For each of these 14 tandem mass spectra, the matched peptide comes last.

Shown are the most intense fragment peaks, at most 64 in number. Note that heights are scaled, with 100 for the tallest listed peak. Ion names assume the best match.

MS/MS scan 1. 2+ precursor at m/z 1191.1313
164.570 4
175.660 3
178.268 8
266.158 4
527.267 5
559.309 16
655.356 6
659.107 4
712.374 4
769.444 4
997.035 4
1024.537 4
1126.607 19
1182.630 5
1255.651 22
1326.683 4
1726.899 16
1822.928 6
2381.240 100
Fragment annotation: 559.309 (y5) | 769.444 (y7) | 1255.651 (y11) | 1326.683 (y12) | 1726.899 (y16) | 527.267 (b4) | 655.356 (b5) | 712.374 (b6) | 1126.607 (b10) | 1822.928 (b16) | 1182.630 (prec-NH3^2) | 2381.240 (prec) | 266.158 (internal HK)
Ranked matches:
1. FLEHKGPVFAPPYEPLPESVK [0.90]
Mods: none | Formula: C115H169N25O30 | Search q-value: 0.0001 | Taxon: Mus musculus | Residues the ladder does not order: F1-H4, P7-F9, P11-E14, P15-L16, P17-K21

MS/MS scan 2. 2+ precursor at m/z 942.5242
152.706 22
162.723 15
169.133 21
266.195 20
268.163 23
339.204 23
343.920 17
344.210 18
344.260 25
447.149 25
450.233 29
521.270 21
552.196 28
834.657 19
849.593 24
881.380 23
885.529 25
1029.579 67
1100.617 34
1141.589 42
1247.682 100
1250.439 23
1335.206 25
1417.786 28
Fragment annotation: 885.529 (y8) | 1029.579 (y10) | 1100.617 (y11) | 1247.682 (y12) | 1417.786 (y14) | 450.233 (b5-NH3) | 521.270 (b6-NH3) | 339.204 (internal PQL)
Ranked matches:
1. QAPVAAVFAGSPQLMGVIK [0.90]
Mods: none | Formula: C86H142N22O23S | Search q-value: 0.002 | Taxon: Mus musculus | Residues the ladder does not order: Q1-A5, A6-V7, G10-S11, P12-K19

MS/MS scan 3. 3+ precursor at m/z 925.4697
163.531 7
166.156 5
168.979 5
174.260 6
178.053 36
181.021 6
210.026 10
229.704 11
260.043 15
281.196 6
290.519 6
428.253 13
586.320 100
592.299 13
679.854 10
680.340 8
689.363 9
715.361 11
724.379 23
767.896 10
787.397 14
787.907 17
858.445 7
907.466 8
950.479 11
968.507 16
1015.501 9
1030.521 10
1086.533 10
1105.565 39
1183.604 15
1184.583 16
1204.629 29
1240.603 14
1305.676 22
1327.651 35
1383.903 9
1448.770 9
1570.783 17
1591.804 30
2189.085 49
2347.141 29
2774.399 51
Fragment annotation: 586.320 (y6) | 715.361 (y7) | 1015.501 (y11) | 1086.533 (y12) | 1183.604 (y13) | 592.299 (y13^2) | 1240.603 (y14) | 1327.651 (y15) | 1570.783 (y18) | 2347.141 (y25) | 428.253 (b4) | 968.507 (b9) | 1105.565 (b10) | 1204.629 (b11) | 1305.676 (b12) | 724.379 (b14^2) | 767.896 (b15^2) | 1591.804 (b16) | 1030.521 (b22^2) | 2189.085 (b23) | 281.196 (b3-H2O) | 950.479 (b9-H2O) | 679.854 (b13-H2O^2) | 680.340 (b13-NH3^2) | 787.397 (b16-H2O^2) | 2774.399 (prec)
Ranked matches:
1. KAVEPSEVQHVTAASGPASAAAEPPSTGK [0.90]
Mods: none | Formula: C118H192N34O43 | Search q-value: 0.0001 | Taxon: Mus musculus | Residues the ladder does not order: K1-E4, P5-Q9, S19-A22, P24-K29

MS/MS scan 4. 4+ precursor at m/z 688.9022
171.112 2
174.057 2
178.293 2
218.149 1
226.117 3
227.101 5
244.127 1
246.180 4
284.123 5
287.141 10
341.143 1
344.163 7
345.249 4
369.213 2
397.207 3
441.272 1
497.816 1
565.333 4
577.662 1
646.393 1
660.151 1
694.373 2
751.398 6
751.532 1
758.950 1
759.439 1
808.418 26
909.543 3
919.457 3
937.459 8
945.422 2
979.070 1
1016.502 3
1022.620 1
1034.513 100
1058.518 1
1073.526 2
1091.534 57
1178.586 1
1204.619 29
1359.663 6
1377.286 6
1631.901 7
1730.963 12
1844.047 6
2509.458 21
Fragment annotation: 218.149 (y2) | 646.393 (y6) | 758.950 (y14^2) | 1631.901 (y15) | 1730.963 (y16) | 577.662 (y16^3) | 1844.047 (y17) | 979.070 (y18^2) | 2509.458 (y23) | 244.127 (b2) | 909.543 (b8) | 1022.620 (b9) | 226.117 (b2-H2O) | 227.101 (b2-NH3) | 565.333 (b5-NH3)
Ranked matches:
1. DKPLKDVIIVDSGKIEVEKPFAIAK [0.90]
Mods: none | Formula: C127H214N30O37 | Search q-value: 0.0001 | Taxon: Mus musculus | Residues the ladder does not order: D1-K2, P3-V7, S12-K19, P20-I23, A24-K25

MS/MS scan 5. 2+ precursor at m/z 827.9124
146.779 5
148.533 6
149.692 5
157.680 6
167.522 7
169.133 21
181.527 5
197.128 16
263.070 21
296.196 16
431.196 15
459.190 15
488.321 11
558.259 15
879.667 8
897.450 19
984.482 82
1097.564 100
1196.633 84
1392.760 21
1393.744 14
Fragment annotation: 488.321 (y4) | 897.450 (y7) | 984.482 (y8) | 1097.564 (y9) | 1196.633 (y10) | 1392.760 (y12) | 263.070 (b2) | 459.190 (b4) | 558.259 (b5) | 431.196 (a4) | 169.133 (internal PV-CO) | 197.128 (internal PV) | 296.196 (internal PVV)
Ranked matches:
1. M[Oxidation]DPVVLSYMDSLLR [0.90]
Mods: oxidation on M1 | Formula: C72H119N17O23S2 | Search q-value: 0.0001 | Taxon: Mus musculus | Residues the ladder does not order: M1-D2, P3-V4, Y8-D10, S11-R14

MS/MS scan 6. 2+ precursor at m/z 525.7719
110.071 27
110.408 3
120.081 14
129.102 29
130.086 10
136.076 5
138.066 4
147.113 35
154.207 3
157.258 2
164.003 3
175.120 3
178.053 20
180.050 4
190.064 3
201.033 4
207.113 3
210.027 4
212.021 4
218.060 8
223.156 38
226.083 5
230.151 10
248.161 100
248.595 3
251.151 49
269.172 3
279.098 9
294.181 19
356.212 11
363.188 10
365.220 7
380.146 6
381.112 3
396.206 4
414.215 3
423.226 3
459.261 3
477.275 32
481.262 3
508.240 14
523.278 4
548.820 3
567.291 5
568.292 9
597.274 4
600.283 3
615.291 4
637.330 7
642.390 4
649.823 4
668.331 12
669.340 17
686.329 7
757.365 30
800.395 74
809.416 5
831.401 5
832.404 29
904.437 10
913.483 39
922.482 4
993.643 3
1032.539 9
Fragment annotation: 147.113 (y1) | 294.181 (y2) | 365.220 (y3) | 637.330 (y6) | 800.395 (y7) | 913.483 (y8) | 251.151 (b2) | 414.215 (b3) | 615.291 (b5) | 686.329 (b6) | 757.365 (b7) | 904.437 (b8) | 129.102 (y1-H2O) | 130.086 (y1-NH3) | 396.206 (b3-H2O) | 597.274 (b5-H2O) | 223.156 (a2) | 110.071 (imm. H) | 120.081 (imm. F) | 136.076 (imm. Y)
Ranked matches:
1. HLYNSAAFK [0.99]
Mods: none | Formula: C49H71N13O13 | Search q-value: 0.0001 | Taxon: Mus musculus | Residues the ladder does not order: N4-S5

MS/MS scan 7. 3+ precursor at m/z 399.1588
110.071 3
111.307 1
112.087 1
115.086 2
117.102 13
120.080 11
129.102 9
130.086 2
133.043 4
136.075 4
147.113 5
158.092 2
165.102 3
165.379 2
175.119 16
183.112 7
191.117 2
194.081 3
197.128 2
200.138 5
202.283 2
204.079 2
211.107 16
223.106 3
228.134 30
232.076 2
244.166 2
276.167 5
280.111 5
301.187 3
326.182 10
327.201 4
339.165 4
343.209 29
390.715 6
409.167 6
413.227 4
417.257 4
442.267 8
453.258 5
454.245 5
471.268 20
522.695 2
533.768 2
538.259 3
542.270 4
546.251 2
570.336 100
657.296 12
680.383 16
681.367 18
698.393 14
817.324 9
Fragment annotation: 175.119 (y1) | 276.167 (y2) | 413.227 (y3) | 542.270 (y4) | 657.296 (y5) | 817.324 (y6) | 409.167 (y6^2) | 232.076 (b2) | 158.092 (y1-NH3) | 204.079 (a2) | 110.071 (imm. H) | 112.087 (imm. R-NH3) | 120.080 (imm. F) | 133.043 (imm. C(cam))
Ranked matches:
1. AC[Carbamidomethyl]FC[Carbamidomethyl]DEHTR [0.99]
Mods: carbamidomethylation on C2 and carbamidomethylation on C4 | Formula: C47H70N16O17S2 | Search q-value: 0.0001 | Taxon: Mus musculus | Residues the ladder does not order: A1-C2

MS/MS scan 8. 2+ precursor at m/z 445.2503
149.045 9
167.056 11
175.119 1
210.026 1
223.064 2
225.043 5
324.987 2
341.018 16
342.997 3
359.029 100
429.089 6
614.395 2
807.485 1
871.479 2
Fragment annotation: 175.119 (y1) | 614.395 (y6)
Ranked matches:
1. QM[Oxidation]AAALLR [0.90]
Mods: oxidation on M2 | Formula: C37H68N12O11S | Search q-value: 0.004 | Taxon: Mus musculus | Residues the ladder does not order: Q1-M2, A3-L7

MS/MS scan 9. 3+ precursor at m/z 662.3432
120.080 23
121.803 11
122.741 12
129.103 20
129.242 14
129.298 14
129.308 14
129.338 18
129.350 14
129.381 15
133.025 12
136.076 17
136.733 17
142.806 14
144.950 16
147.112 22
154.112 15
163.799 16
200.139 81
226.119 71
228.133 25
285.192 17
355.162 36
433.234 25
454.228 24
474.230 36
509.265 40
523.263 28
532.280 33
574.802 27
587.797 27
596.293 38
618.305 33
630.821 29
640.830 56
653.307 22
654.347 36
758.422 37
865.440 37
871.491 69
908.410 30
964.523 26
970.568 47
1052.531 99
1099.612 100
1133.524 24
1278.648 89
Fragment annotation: 147.112 (y1) | 908.410 (y7) | 228.133 (b2) | 523.263 (b5) | 865.440 (b9) | 433.234 (b9^2) | 964.523 (b10) | 129.103 (y1-H2O) | 200.139 (a2) | 120.080 (imm. F)
Ranked matches:
1. VQSHAASALVIFIEDC[Carbamidomethyl]PK [0.90]
Mods: carbamidomethylation on C16 | Formula: C88H141N23O27S | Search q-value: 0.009 | Taxon: Mus musculus | Residues the ladder does not order: V1-Q2, S3-A5, A6-L9, F12-P17

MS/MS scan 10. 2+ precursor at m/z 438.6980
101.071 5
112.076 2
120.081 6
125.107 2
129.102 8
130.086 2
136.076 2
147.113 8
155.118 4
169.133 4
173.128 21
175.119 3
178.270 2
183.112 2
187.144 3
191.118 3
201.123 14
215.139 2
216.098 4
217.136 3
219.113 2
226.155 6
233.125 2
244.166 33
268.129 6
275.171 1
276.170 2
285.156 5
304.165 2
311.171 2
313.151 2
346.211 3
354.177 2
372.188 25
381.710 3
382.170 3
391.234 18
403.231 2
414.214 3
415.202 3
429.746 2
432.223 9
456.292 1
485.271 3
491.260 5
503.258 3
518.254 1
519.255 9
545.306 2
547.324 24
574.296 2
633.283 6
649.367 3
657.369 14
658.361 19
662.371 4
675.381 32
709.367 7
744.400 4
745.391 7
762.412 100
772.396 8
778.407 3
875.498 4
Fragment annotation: 175.119 (y1) | 304.165 (y2) | 432.223 (y4) | 503.258 (y5) | 574.296 (y6) | 414.214 (y4-H2O) | 415.202 (y4-NH3)
Ranked matches:
1. [Acetyl]-MEAAAGER [0.90]
Mods: acetylation on the N-terminus | Formula: C34H57N11O14S | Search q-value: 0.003 | Taxon: Mus musculus | Residues the ladder does not order: M1-E2, A5-G6

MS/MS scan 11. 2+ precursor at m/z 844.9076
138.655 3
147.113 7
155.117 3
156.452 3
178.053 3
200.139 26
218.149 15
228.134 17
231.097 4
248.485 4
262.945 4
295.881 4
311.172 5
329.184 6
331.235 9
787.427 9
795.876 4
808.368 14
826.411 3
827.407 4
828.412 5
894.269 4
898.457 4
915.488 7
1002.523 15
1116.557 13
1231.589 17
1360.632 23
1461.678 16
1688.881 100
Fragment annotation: 147.113 (y1) | 218.149 (y2) | 331.235 (y3) | 787.427 (y7) | 915.488 (y8) | 1002.523 (y9) | 1116.557 (y10) | 1231.589 (y11) | 1360.632 (y12) | 1461.678 (y13) | 228.134 (b2) | 329.184 (b3) | 898.457 (y8-NH3) | 311.172 (b3-H2O) | 200.139 (a2) | 231.097 (internal TE)
Ranked matches:
1. NLTEDNSQNQDVIAK [0.99]
Mods: none | Formula: C68H113N21O29 | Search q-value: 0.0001 | Taxon: Mus musculus | Residues the ladder does not order: N1-L2, N9-V12

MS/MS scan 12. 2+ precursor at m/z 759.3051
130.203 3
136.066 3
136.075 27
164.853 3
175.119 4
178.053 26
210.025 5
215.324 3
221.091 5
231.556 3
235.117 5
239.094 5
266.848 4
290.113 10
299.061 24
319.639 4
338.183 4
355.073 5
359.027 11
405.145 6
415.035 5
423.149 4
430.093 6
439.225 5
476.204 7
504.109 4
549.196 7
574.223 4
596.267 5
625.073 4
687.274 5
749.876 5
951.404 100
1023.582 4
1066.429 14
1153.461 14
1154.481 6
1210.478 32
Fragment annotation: 175.119 (y1) | 338.183 (y2) | 596.267 (y4) | 951.404 (y7) | 476.204 (y7^2) | 1066.429 (y8) | 1153.461 (y9) | 1210.478 (y10) | 687.274 (y11^2) | 290.113 (b3-H2O) | 549.196 (b6-H2O) | 221.091 (internal YG) | 423.149 (internal YGSD) | 136.075 (imm. Y)
Ranked matches:
1. GSYGSDPEEEEYR [0.99]
Mods: none | Formula: C63H88N16O28 | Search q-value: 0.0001 | Taxon: Mus musculus | Residues the ladder does not order: G1-S2, P7-E9

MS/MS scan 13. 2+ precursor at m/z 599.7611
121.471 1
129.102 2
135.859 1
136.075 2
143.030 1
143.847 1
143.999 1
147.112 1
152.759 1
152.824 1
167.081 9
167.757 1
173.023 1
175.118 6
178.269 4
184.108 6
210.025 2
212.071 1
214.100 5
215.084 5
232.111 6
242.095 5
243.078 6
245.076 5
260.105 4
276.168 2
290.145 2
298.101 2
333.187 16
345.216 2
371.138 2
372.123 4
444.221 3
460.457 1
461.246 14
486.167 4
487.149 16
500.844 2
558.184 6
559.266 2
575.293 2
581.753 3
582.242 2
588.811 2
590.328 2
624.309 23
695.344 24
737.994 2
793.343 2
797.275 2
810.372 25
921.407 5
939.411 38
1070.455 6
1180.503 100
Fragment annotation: 175.118 (y1) | 276.168 (y2) | 333.187 (y3) | 461.246 (y4) | 624.309 (y5) | 695.344 (y6) | 810.372 (y7) | 939.411 (y8) | 1070.455 (y9) | 260.105 (b2) | 444.221 (y4-NH3) | 793.343 (y7-NH3) | 921.407 (y8-H2O) | 242.095 (b2-H2O) | 243.078 (b2-NH3) | 371.138 (b3-H2O) | 372.123 (b3-NH3) | 486.167 (b4-H2O) | 487.149 (b4-NH3) | 558.184 (b5-NH3) | 232.111 (a2) | 245.076 (internal ED) | 136.075 (imm. Y)
Ranked matches:
1. QMEDAYQGTR [0.99]
Mods: none | Formula: C48H75N15O19S | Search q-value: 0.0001 | Taxon: Mus musculus | Residues the ladder does not order: none

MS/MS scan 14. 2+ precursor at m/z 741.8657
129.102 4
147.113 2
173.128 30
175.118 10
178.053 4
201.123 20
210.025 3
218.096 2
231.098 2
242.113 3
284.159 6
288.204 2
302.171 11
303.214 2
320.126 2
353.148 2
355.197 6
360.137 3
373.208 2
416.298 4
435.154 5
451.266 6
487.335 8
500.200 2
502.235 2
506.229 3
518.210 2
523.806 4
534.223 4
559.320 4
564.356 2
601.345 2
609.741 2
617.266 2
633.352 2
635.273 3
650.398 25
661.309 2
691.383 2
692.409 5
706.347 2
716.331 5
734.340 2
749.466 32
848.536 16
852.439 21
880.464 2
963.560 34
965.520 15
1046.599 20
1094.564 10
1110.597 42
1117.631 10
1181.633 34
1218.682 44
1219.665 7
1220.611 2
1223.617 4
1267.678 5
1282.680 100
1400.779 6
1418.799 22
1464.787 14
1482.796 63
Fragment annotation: 175.118 (y1) | 288.204 (y2) | 451.266 (y3) | 564.356 (y4) | 692.409 (y5) | 852.439 (y6) | 965.520 (y7) | 1094.564 (y8) | 1223.617 (y9) | 518.210 (b5) | 242.113 (b3-H2O) | 500.200 (b5-H2O)
Ranked matches:
1. GTTEEIC[Carbamidomethyl]QIYLR [0.90]
Mods: carbamidomethylation on C7 | Formula: C63H103N17O22S | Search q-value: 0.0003 | Taxon: Mus musculus | Residues the ladder does not order: G1-T3

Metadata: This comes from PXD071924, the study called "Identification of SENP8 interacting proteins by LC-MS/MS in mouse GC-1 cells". Source species: Mus musculus. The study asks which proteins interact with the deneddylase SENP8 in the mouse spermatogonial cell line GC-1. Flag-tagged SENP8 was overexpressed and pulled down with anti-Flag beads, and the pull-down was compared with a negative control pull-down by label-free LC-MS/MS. Peptides were generated by digestion with trypsin. Recorded on Orbitrap Fusion Lumos. The software merged each recognised isotope cluster into one peak at charge 1.